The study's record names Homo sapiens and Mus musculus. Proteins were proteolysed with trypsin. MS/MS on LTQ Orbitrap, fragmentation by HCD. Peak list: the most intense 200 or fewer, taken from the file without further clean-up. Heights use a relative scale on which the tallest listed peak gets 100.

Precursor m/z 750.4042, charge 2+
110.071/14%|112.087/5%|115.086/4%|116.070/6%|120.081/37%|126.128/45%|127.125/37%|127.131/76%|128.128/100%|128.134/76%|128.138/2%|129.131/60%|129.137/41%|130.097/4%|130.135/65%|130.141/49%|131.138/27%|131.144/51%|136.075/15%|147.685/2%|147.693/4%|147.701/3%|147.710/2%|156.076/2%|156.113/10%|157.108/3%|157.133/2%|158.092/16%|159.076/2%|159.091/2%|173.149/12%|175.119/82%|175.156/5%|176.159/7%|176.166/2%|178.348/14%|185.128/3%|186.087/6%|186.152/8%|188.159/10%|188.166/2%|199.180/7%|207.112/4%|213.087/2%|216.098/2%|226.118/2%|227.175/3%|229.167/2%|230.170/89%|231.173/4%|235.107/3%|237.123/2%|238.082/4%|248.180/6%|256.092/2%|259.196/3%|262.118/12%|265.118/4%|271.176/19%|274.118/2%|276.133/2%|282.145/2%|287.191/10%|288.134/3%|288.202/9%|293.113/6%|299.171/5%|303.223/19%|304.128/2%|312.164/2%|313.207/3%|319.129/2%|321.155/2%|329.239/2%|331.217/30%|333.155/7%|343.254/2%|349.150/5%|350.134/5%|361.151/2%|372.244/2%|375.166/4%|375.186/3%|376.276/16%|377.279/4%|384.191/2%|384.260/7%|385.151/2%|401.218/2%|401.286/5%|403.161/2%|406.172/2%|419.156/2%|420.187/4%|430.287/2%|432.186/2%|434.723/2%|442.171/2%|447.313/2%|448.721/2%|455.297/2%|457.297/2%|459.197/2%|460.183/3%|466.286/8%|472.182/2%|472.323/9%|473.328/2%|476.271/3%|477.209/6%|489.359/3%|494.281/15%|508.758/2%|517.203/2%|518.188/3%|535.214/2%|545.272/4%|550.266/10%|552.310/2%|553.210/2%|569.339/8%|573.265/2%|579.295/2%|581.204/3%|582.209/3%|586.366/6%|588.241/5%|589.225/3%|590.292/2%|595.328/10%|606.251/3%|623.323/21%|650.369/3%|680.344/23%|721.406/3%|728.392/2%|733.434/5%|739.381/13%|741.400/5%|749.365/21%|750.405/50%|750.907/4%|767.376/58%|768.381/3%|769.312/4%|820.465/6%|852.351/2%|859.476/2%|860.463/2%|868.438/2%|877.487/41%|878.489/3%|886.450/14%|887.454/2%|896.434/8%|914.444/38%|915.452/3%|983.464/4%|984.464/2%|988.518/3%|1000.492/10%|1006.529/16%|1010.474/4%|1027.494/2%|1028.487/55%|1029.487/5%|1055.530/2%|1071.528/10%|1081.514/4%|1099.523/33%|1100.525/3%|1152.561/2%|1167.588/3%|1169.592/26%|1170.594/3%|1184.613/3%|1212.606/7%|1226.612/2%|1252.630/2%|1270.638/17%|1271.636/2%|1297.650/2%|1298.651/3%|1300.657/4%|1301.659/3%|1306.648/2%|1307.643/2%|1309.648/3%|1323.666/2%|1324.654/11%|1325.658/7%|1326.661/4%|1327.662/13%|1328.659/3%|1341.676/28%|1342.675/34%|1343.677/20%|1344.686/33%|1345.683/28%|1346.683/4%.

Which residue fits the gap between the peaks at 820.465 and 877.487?
The residue mass of glycine (G) is 57.021, which matches the gap of 57.022.

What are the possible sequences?
1) (tmt)-TYEGSFNALLR (0.99)

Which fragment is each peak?
128.128: reporter ion
230.170: intact tag
175.119: y1+
127.131: reporter ion
128.134: reporter ion
130.135: reporter ion
129.131: reporter ion
767.376: b5+
1028.487: b7+
131.144: reporter ion
750.405: prec++
130.141: reporter ion
126.128: reporter ion
877.487: y8+
129.137: reporter ion
914.444: b6+
120.081: F immonium
127.125: reporter ion
1099.523: b8+
331.217: b1+
131.138: reporter ion
1169.592: y10+
680.344: b4+
623.323: b3+
303.223: a1+
271.176: y2-NH3+
1006.529: y9+
158.092: y1-NH3+
494.281: b2+
136.075: Y immonium
886.450: a6+
739.381: a5+
262.118: int(FN)
1071.528: a8+
595.328: a3+
1000.492: a7+
288.202: y2+
472.323: y4+
569.339: y5-NH3+
896.434: b6-H2O+
466.286: a2+
199.180: int(LL-CO)
1212.606: b9+
333.155: int(FNA)
384.260: y3-NH3+
586.366: y5+
293.113: int(YE)
186.087: int(NA)
820.465: y7+
733.434: y6+
299.171: int(NAL)
401.286: y3+
112.087: R-NH3 immonium
741.400: prec-H2O++
350.134: int(YEG)
349.150: int(SFN)
1029.487: b7+ isotope
265.118: int(YE-CO)
750.907: prec++ isotope
420.187: int(SFNA)
207.112: int(SF-CO)
1010.474: b7-H2O+
231.173: intact tag isotope
1081.514: b8-H2O+
768.381: b5+ isotope
988.518: y9-H2O+
915.452: b6+ isotope
1170.594: y10+ isotope
1184.613: a9+
235.107: int(SF)
1100.525: b8+ isotope
185.128: int(AL)
157.108: y1-H2O+
878.489: y8+ isotope
227.175: int(LL)
476.271: b2-H2O+
406.172: int(GSFN)
860.463: y8-NH3+
157.133: int(AL-CO)
1152.561: y10-NH3+
859.476: y8-H2O+
473.328: y4+ isotope
128.138: reporter ion
455.297: y4-NH3+
887.454: a6+ isotope